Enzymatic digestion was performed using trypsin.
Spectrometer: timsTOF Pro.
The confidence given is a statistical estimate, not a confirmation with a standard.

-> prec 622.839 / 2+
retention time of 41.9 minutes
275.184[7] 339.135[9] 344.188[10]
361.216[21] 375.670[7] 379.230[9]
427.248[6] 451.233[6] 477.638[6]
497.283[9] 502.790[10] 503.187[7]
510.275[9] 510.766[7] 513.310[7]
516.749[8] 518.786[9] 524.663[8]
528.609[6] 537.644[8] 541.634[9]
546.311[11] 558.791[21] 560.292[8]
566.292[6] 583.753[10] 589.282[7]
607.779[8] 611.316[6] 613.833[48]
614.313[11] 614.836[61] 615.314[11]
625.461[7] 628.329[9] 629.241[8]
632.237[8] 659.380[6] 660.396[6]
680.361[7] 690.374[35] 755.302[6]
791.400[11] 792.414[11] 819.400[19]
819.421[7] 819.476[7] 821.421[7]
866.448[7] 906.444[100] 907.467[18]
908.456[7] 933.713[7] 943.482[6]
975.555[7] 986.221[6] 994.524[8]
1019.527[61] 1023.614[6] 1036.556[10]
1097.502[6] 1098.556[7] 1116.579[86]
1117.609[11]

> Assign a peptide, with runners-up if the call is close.
KPISESLESVR
Assignment confidence: 0.99

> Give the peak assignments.
m/z 344.188: y3-NH3
m/z 361.216: y3
m/z 558.791: y10^2
m/z 613.833: precursor-H2O^2
m/z 690.374: y6
m/z 819.421: y7
m/z 866.448: b8-H2O
m/z 906.444: y8
m/z 1019.527: y9
m/z 1098.556: y10-H2O
m/z 1116.579: y10

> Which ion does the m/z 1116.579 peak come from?
The signal at m/z 1116.579 corresponds to y10, namely the last 10 residues (PISESLESVR), charge 1+.

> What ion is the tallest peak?
m/z 906.444, ion y8, the last 8 residues (SESLESVR), charge 1+.

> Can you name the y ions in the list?
y3, y6, y7, y8, y9 and y10.

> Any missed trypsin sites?
It has none.